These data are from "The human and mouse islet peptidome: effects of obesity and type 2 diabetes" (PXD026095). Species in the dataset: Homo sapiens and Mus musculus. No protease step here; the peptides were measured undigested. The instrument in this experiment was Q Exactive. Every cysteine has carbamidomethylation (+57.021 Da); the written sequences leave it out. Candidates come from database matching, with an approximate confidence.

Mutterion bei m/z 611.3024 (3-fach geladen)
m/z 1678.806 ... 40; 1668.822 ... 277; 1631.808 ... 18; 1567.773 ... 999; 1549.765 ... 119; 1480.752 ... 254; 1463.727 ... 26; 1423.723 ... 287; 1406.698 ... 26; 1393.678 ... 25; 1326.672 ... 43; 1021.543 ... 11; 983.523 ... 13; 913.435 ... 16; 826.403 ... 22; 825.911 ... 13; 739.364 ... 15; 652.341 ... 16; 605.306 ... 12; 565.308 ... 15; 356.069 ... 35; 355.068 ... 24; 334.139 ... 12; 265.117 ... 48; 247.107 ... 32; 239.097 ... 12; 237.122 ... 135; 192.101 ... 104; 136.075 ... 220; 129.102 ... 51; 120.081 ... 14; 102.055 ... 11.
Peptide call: YTSGPGSRISSSSFSRVG
Confidence in the match: 0.99
Could also be: none close
PTMs: none
Mass error: -0.4 ppm
Intensity explained: 88%
Cleavages seen: 10 of 17
From protein: Keratin, type II cytoskeletal 8 (KRT8, P05787)
Residues: 25-42
Taxon: Homo sapiens
Identified fragments:
120.08	immonium F
136.08	immonium Y
237.12	a2
247.11	b2-H2O
265.12	b2
334.14	b3-H2O
565.31	y5
652.34	y6
739.36	y7
825.91	y17-H2O++
826.40	y8
913.44	y9
1326.67	y13
1406.70	y14-NH3
1423.72	y14
1463.73	y15-NH3
1480.75	y15
1549.77	y16-H2O
1567.77	y16
1668.82	y17